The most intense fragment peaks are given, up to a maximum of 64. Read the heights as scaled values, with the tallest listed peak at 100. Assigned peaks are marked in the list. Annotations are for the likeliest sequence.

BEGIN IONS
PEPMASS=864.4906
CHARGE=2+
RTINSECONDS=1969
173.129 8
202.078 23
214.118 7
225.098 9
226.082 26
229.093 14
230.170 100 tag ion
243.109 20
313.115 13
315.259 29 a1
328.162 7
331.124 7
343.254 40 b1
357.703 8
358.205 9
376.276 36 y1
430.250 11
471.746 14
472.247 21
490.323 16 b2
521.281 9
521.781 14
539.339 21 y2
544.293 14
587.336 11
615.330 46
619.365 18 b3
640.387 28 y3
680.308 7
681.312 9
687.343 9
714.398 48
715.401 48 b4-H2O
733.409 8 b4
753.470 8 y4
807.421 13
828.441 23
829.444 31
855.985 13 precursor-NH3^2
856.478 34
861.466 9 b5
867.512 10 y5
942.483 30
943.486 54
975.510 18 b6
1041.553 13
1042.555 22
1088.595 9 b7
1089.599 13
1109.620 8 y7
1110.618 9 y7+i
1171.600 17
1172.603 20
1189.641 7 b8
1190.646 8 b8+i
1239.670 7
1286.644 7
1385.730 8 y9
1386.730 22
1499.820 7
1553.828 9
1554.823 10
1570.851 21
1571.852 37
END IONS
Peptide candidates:
1. (tmt)-IFENQNITYK(tmt): 0.99
Mods: a TMT 6/10/11-plex tag on the N-terminus and a TMT 6/10/11-plex tag on K10; Molecular formula: C74[13C]8H128N16[15N]2O22; Precursor mass error: +0.4 ppm; Share of listed intensity explained: 37%; Bond coverage: 9 of 9; Source protein: Uncharacterized protein (EU348_06395, A0A411DKH6); Precursor neutral mass: 1726.967 Da; Termini: one end was not made by the enzyme; Residues the ladder does not order: none

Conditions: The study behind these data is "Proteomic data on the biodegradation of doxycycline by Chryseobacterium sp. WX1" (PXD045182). Material from Chryseobacterium sp. P567 was analysed. The peptides result from digestion with trypsin. MS2 spectra: HCD, acquired on Orbitrap Exploris 480.